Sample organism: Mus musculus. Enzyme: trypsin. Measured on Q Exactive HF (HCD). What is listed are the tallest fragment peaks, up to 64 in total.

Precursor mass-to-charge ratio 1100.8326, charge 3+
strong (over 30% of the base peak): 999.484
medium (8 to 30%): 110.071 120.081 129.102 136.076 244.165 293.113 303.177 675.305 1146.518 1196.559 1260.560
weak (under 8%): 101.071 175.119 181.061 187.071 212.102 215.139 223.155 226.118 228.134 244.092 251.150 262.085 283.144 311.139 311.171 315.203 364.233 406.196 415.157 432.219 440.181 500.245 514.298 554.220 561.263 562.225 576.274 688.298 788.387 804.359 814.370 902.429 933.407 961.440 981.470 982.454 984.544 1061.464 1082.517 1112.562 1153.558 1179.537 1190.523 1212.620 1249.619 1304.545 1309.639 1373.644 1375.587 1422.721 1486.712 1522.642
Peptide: ADNNFNKEQQ[+0.9840]NAFYEILNM[+15.9949]PNLNEEQR, probability 60% or ADNNFNKEQQN[+0.9840]AFYEILNM[+15.9949]PNLNEEQR, probability 35%
These differ only in where the modification sits.
Source protein: Immunoglobulin G-binding protein A (spa, P38507)
Marked peaks for the first candidate: {"999.484": "y8", "293.113": "internal-YE", "303.177": "y2", "120.081": "Imm-F", "675.305": "y5", "136.076": "Imm-Y", "1260.560": "y10", "1196.559": "y10-64", "1146.518": "y9", "432.219": "y3", "561.263": "y4", "440.181": "internal-FYE", "175.119": "y1", "1373.644": "y11", "1082.517": "y9-64", "283.144": "internal-FY-28", "1309.639": "y11-64", "406.196": "internal-YEI", "562.225": "b5", "228.134": "internal-LN", "788.387": "y6", "212.102": "internal-PN", "262.085": "internal-NM[+15.9949]", "311.139": "internal-FY", "982.454": "y8-17", "101.071": "Imm-Q", "500.245": "y8^2", "1375.587": "b12", "933.407": "b8", "902.429": "y7", "1061.464": "b9", "415.157": "b4", "981.470": "y8-18", "1522.642": "b13", "244.092": "internal-Q[+0.9840]N", "688.298": "b12^2", "1304.545": "b11", "187.071": "b2", "804.359": "b7"}